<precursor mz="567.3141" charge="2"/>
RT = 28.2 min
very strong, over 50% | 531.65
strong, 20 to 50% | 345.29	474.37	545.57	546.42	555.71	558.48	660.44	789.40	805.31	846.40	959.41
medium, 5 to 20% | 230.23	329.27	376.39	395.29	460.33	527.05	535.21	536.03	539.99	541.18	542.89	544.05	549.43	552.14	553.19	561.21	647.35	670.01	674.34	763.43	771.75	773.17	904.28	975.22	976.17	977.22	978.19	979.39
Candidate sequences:
  [TMT6plex]-VMAEEGLR	0.99
Mods: a TMT 6/10/11-plex tag on the N-terminus
Theoretical neutral mass: 1132.6113 Da
Precursor mass error: +2.0 ppm
Matched intensity: 38%
Cleavages seen: 6 of 7
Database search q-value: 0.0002
Species: Homo sapiens
Neutral mass: 1132.614 Da
Order not shown by the fragments: A3-E4
Peaks accounted for: 345.29 (y3); 474.37 (y4); 674.34 (y6); 805.31 (y7); 329.27 (b1); 460.33 (b2); 660.44 (b4); 789.40 (b5); 846.40 (b6); 959.41 (b7); 558.48 (precursor-H2O 2+)

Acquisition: The sample was prepared from Homo sapiens. Conditions of this sample: run type: fraction series; material: hiPSC-derived pancreatic endocrine cells and adult pancreatic islets (mixed in TMT pool); extract: basic pH reversed-phase peptide fraction. Cleavage enzyme: trypsin. Fragmentation by CID; spectra measured on Orbitrap Fusion. MS2 resolution: low (0.5 m/z tolerance).